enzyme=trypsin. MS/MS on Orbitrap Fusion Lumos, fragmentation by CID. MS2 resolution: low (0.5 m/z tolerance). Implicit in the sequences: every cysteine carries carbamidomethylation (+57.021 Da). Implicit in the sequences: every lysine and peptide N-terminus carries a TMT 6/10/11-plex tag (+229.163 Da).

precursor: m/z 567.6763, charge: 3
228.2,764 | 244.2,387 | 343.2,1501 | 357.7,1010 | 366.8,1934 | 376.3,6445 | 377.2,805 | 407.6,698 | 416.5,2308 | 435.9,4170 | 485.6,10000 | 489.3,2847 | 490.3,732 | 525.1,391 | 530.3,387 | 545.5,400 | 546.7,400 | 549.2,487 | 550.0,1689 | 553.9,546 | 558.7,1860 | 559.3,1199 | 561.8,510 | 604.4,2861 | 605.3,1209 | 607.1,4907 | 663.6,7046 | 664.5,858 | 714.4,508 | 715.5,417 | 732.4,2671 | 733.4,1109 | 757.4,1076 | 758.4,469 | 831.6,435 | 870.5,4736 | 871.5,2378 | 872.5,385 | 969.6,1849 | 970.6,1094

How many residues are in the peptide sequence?
11 residues in total.

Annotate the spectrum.
ion	m/z
y_4++	366.8
y_1	376.3
y_1 isotope	377.2
y_5++	416.5
b_6++	435.9
b_7++	485.6
y_2	489.3
y_2 isotope	490.3
b_8++	549.2
precursor-H2O+++	561.8
y_3	604.4
y_3 isotope	605.3
b_9++	607.1
b_10++	663.6
y_4-H2O	714.4
y_4	732.4
y_4 isotope	733.4
b_5	757.4
b_5 isotope	758.4
y_5	831.6
b_6	870.5
b_6 isotope	871.5
b_7	969.6
b_7 isotope	970.6

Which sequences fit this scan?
{"AEVDLIVQDLK": 0.99}

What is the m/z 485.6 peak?
m/z 485.6 is identified as b_7++, representing the first 7 residues (AEVDLIV), charge 2+.

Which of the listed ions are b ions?
b5, b6, b7, b8, b9 and b10.

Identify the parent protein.
Selenocysteine lyase (Scly, Q68FT9), residues 412 to 422.